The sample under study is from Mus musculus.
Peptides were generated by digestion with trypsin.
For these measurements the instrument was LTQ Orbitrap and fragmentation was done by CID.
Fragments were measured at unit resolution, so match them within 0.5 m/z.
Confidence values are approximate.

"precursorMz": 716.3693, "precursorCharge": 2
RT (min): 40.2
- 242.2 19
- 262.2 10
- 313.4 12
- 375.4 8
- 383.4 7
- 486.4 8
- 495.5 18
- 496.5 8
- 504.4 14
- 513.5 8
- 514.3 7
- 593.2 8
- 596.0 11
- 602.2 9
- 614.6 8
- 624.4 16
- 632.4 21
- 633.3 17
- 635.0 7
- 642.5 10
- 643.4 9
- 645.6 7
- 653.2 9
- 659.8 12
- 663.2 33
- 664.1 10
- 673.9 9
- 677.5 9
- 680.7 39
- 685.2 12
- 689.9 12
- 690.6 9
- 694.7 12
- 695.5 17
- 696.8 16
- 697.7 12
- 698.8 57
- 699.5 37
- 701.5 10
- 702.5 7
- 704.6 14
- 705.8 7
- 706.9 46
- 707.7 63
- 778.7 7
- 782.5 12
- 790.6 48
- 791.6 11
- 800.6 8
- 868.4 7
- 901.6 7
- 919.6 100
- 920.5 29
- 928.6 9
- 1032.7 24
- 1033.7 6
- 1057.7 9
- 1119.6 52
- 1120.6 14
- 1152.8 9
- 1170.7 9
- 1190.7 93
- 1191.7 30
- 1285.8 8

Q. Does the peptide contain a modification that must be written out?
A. No modification to report.

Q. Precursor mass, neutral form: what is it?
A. Take the m/z, subtract 1.00728, multiply what remains by 2, and you get 1430.724 Da.

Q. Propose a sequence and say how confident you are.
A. LQASIEASQELDK
Assignment confidence: secure, 99%

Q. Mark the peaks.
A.
262.2  y2+
375.4  y3+
504.4  y4+
632.4  y5+
790.6  y7+
919.6  y8+
1032.7  y9+
1119.6  y10+
1190.7  y11+
596.0  y11++
242.2  b2+
313.4  b3+
513.5  b5+
642.5  b6+
800.6  b8+
928.6  b9+
1057.7  b10+
1170.7  b11+
1285.8  b12+
486.4  y4-H2O+
701.5  y6-H2O+
901.6  y8-H2O+
383.4  b4-NH3+
495.5  b5-H2O+
624.4  b6-H2O+
695.5  b7-H2O+
782.5  b8-H2O+
707.7  parent-H2O++
791.6  y7+ isotope
920.5  y8+ isotope
1033.7  y9+ isotope
1120.6  y10+ isotope
1191.7  y11+ isotope

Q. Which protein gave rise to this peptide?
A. Inverted formin-2 (Inf2, Q0GNC1), residues 902 to 914.

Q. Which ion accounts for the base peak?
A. The peak at m/z 919.6 is y8+: the last 8 residues (EASQELDK), charge 1+.